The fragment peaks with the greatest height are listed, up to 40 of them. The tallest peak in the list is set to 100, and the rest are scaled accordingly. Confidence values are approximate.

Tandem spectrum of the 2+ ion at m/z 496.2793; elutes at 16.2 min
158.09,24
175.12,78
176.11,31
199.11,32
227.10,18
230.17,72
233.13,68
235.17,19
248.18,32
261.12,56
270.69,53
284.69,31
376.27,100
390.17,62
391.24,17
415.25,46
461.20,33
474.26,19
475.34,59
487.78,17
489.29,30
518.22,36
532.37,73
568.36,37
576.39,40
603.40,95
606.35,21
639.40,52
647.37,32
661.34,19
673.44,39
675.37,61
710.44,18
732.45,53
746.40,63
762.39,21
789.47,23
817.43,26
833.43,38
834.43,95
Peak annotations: y1 +R at 175.12, y6 at 661.34, b3 +[TMT6plex]-TTG at 489.29, b4 +W at 675.37, b5 +A at 746.40, b6 +A at 817.43, y1-NH3 at 158.09, a4 at 647.37, intact tag at 230.17
Candidates, best first:
1) [TMT6plex]-TTGWAAR: 98%
Chemical formula: C41[13C]4H71N12[15N]O12
Theoretical neutral mass: 990.5450 Da
Precursor mass error: -0.9 ppm
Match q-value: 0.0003
Observed mass: 990.544 Da

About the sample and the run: Species: Arabidopsis thaliana. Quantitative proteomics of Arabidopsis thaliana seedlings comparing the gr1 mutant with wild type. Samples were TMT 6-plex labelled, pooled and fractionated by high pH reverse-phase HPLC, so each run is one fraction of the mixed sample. Experimental condition: material: seedling. Digestion enzyme: trypsin. Acquisition details: instrument Q Exactive, fragmentation HCD.